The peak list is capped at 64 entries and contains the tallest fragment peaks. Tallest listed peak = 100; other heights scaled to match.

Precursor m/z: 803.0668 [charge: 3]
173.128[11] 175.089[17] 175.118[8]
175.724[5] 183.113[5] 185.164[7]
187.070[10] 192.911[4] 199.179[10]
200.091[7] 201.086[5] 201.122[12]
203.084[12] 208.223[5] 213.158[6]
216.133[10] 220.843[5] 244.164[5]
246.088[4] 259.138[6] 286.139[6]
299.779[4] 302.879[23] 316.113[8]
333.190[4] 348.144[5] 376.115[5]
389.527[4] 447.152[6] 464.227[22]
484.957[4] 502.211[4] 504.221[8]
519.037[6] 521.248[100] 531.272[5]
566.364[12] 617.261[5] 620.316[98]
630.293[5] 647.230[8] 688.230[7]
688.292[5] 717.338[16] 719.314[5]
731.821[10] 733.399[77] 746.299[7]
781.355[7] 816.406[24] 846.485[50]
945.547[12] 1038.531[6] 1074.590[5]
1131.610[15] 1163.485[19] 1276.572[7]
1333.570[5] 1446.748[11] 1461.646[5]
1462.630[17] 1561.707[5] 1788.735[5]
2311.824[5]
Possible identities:
* AMQ(deam)DAEVSKSDIGEVILVGGMTR (confidence 99%)
Formula: C100H171N27O37S2 | Precursor error: +0.6 ppm | Explained intensity: 72% | Backbone bonds with an ion: 16 of 22 | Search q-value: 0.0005 | Protein: Stress-70 protein, mitochondrial (Hspa9, P38647) | Location: 369-391 | Organism: Mus musculus | Neutral mass: 2406.179 Da
Peak identities: 175.09: a2 | 175.12: y1 | 185.16: internal VI-CO | 187.07: internal DA | 201.09: internal AE | 203.08: b2 | 213.16: internal VI | 216.13: internal SK | 246.09: internal GGM | 259.14: y2-NH3 | 286.14: internal DIG | 316.11: internal Q(deam)DA | 376.12: internal MQ(deam)D | 447.15: b4 | 464.23: y4 | 504.22: y5-NH3 | 521.25: y5 | 620.32: y6 | 647.23: b6 | 731.82: b14++ | 733.40: y7 | 746.30: b7 | 781.36: b15++ | 846.49: y8 | 945.55: y9 | 1038.53: y20++ | 1074.59: y10 | 1131.61: y11 | 1163.49: b11 | 1276.57: b12 | 1446.75: y14 | 1462.63: b14 | 1561.71: b15

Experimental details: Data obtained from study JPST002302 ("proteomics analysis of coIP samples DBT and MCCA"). The biological source of the sample is Mus musculus. Sample details: genotype: wild type; treatment: anti-DBT antibody pull-down. The digestion used trypsin. Instrument: Q Exactive; fragmentation: HCD.